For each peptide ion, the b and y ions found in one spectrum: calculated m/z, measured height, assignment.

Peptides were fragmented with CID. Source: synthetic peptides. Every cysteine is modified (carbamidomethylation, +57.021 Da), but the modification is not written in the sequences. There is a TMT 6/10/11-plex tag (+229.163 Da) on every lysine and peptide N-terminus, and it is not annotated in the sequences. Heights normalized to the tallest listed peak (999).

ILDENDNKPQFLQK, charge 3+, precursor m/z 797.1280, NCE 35
mz:343.254 int:50 b1+
mz:376.276 int:230 y1+
mz:456.338 int:50 b2+
mz:495.303 int:10 y6++
mz:504.334 int:60 y2+
mz:571.365 int:260 b3+
mz:617.418 int:90 y3+
mz:673.932 int:100 y7++
mz:700.408 int:260 b4+
mz:700.893 int:130 b8++
mz:730.953 int:999 y8++
mz:749.419 int:30 b9++
mz:764.487 int:400 y4+
mz:788.467 int:260 y9++
mz:813.449 int:50 b10++
mz:814.451 int:60 b5+
mz:845.488 int:100 y10++
mz:886.983 int:50 b11++
mz:892.545 int:90 y5+
mz:910.009 int:300 y11++
mz:929.478 int:659 b6+
mz:943.525 int:150 b12++
mz:967.523 int:70 y12++
mz:989.598 int:280 y6+
mz:1007.554 int:100 b13++
mz:1024.065 int:160 y13++
mz:1043.521 int:40 b7+
mz:1400.779 int:20 b8+

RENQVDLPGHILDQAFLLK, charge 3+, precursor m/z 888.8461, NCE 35
mz:375.260 int:10 y4++
mz:376.276 int:180 y1+
mz:379.211 int:10 b4++
mz:386.271 int:10 b1+
mz:486.259 int:370 b6++
mz:489.360 int:210 y2+
mz:515.314 int:10 b2+
mz:542.801 int:50 b7++
mz:591.327 int:30 b8++
mz:602.444 int:180 y3+
mz:619.838 int:30 b9++
mz:629.357 int:20 b3+
mz:688.368 int:310 b10++
mz:713.935 int:50 y10++
mz:742.445 int:20 y11++
mz:744.910 int:220 b11++
mz:749.512 int:320 y4+
mz:757.415 int:40 b4+
mz:790.972 int:240 y12++
mz:801.452 int:150 b12++
mz:820.549 int:190 y5+
mz:847.514 int:260 y13++
mz:856.484 int:160 b5+
mz:858.965 int:999 b13++
mz:905.027 int:20 y14++
mz:922.994 int:150 b14++
mz:948.608 int:350 y6+
mz:954.561 int:30 y15++
mz:958.513 int:420 b15++
mz:971.511 int:519 b6+
mz:1018.591 int:30 y16++
mz:1032.047 int:310 b16++
mz:1063.635 int:190 y7+
mz:1075.612 int:20 y17++
mz:1084.595 int:220 b7+
mz:1088.589 int:170 b17++
mz:1140.134 int:10 y18++
mz:1145.131 int:320 b18++
mz:1176.719 int:280 y8+
mz:1238.669 int:40 b9+
mz:1289.803 int:70 y9+
mz:1375.728 int:20 b10+
mz:1426.862 int:10 y10+
mz:1483.883 int:20 y11+
mz:1580.936 int:20 y12+
mz:1694.020 int:90 y13+
mz:1716.923 int:20 b13+

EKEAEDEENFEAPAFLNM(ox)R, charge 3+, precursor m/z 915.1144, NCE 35
mz:359.213 int:20 b1+
mz:423.260 int:70 b3++
mz:432.723 int:30 y7++
mz:436.197 int:30 y3+
mz:458.779 int:30 b4++
mz:468.242 int:20 y8++
mz:523.300 int:80 b5++
mz:532.763 int:10 y9++
mz:549.281 int:40 y4+
mz:580.814 int:799 b6++
mz:645.335 int:150 b7++
mz:696.350 int:70 y5+
mz:709.856 int:350 b8++
mz:716.471 int:10 b2+
mz:767.387 int:769 y6+
mz:840.412 int:619 b10++
mz:845.513 int:30 b3+
mz:864.440 int:559 y7+
mz:904.933 int:370 b11++
mz:935.477 int:230 y8+
mz:940.452 int:999 b12++
mz:988.978 int:20 b13++
mz:1024.497 int:110 b14++
mz:1045.593 int:20 b5+
mz:1064.519 int:180 y9+
mz:1098.031 int:90 b15++
mz:1154.573 int:60 b16++
mz:1160.620 int:60 b6+
mz:1193.065 int:30 y18++
mz:1211.588 int:120 y10+
mz:1285.112 int:40 b18++
mz:1289.662 int:20 b7+
mz:1325.631 int:50 y11+
mz:1418.705 int:40 b8+
mz:1454.673 int:20 y12+
mz:1532.748 int:20 b9+
mz:1583.716 int:60 y13+
mz:1808.859 int:10 b11+
mz:1879.896 int:20 b12+

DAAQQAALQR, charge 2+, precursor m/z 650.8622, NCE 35
mz:303.178 int:40 y2+
mz:343.701 int:20 y6++
mz:345.197 int:569 b1+
mz:416.234 int:360 b2+
mz:487.271 int:549 b3+
mz:558.336 int:210 y5+
mz:615.330 int:350 b4+
mz:686.394 int:140 y6+
mz:743.389 int:340 b5+
mz:814.453 int:649 y7+
mz:885.463 int:999 b7+
mz:956.527 int:719 y9+
mz:998.547 int:360 b8+
mz:1126.605 int:250 b9+

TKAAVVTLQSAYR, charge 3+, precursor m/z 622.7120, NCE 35
mz:248.629 int:20 y4++
mz:331.218 int:120 b1+
mz:338.182 int:30 y2+
mz:344.742 int:150 b2++
mz:380.260 int:230 b3++
mz:409.219 int:60 y3+
mz:415.779 int:999 b4++
mz:465.313 int:669 b5++
mz:469.259 int:20 y8++
mz:496.251 int:140 y4+
mz:514.847 int:440 b6++
mz:518.793 int:10 y9++
mz:565.371 int:400 b7++
mz:589.830 int:100 y11++
mz:685.942 int:360 b9++
mz:688.476 int:20 b2+
mz:729.458 int:170 b10++
mz:737.394 int:200 y6+
mz:759.513 int:30 b3+
mz:764.977 int:70 b11++
mz:768.459 int:170 y12++
mz:830.550 int:60 b4+
mz:838.442 int:450 y7+
mz:846.508 int:170 b12++
mz:929.618 int:60 b5+
mz:937.510 int:340 y8+
mz:1028.687 int:50 b6+
mz:1036.579 int:150 y9+
mz:1107.616 int:70 y10+
mz:1129.734 int:20 b7+
mz:1178.653 int:60 y11+
mz:1242.819 int:10 b8+

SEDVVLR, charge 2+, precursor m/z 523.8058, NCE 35
mz:175.119 int:150 y1+
mz:288.203 int:20 y2+
mz:317.202 int:30 b1+
mz:387.271 int:20 y3+
mz:446.245 int:120 b2+
mz:486.340 int:999 y4+
mz:561.272 int:939 b3+
mz:601.367 int:90 y5+
mz:660.340 int:180 b4+
mz:730.409 int:30 y6+
mz:759.409 int:370 b5+
mz:872.493 int:280 b6+

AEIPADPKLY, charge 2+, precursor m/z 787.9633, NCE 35
mz:301.207 int:40 b1+
mz:430.250 int:270 b2+
mz:543.334 int:270 b3+
mz:640.884 int:80 b8++
mz:697.426 int:140 b9++
mz:711.424 int:20 b5+
mz:749.476 int:999 y4+
mz:826.451 int:829 b6+
mz:864.503 int:10 y5+
mz:1032.593 int:300 y7+
mz:1145.677 int:50 y8+
mz:1274.719 int:20 y9+